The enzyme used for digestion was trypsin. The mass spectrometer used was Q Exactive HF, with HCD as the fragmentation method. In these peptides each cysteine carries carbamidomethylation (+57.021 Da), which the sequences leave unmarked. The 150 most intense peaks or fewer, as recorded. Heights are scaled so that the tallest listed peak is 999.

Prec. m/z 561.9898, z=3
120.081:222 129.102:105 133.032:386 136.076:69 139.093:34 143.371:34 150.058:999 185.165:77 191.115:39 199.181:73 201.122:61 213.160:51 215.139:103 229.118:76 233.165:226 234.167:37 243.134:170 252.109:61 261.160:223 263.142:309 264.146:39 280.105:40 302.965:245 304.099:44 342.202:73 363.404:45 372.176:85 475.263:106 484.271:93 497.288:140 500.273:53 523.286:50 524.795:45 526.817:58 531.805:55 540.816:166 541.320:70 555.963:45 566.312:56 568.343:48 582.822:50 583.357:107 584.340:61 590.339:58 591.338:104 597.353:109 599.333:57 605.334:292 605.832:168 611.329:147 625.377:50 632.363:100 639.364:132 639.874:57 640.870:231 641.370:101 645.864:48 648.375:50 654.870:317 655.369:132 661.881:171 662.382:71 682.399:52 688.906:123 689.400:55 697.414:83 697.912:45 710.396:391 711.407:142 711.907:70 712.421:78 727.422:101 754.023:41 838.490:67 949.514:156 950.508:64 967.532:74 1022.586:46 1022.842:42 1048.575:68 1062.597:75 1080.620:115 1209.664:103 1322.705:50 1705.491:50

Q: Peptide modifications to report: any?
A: Modifications to report: none.

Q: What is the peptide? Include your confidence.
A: FLVHNVKELEVLLM - confident, 99%

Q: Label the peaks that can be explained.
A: 150.058: y1 +M | 263.142: y2 +L | 261.160: b2 +FL | 497.288: b4 +VH | 611.329: b5 +N | 710.396: b6 +V | 838.490: b7 +K | 967.532: b8 +E | 484.271: b8++ | 1080.620: b9 +L | 540.816: b9++ | 1209.664: b10 +E | 605.334: b10++ | 654.870: b11++ +V | 949.514: b8-H2O | 475.263: b8-H2O++ | 1062.597: b9-H2O | 531.805: b9-H2O++ | 645.864: b11-H2O++ | 233.165: a2 | 682.399: a6 | 185.165: internal-LV-CO | 201.122: internal-EV-CO | 213.160: internal-LV | 215.139: internal-EL-CO | 229.118: internal-EV | 243.134: internal-EL | 252.109: internal-HN | 342.202: internal-LEV | 372.176: internal-ELE | 500.273: internal-KELE | 120.081: imm. F | 234.167: a2 isotope | 264.146: y2 isotope | 541.320: b9++ isotope | 605.832: b10++ isotope | 655.369: b11++ isotope

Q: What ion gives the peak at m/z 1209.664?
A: For m/z 1209.664, the assignment is b10: the first 10 residues (FLVHNVKELE), charge 1+.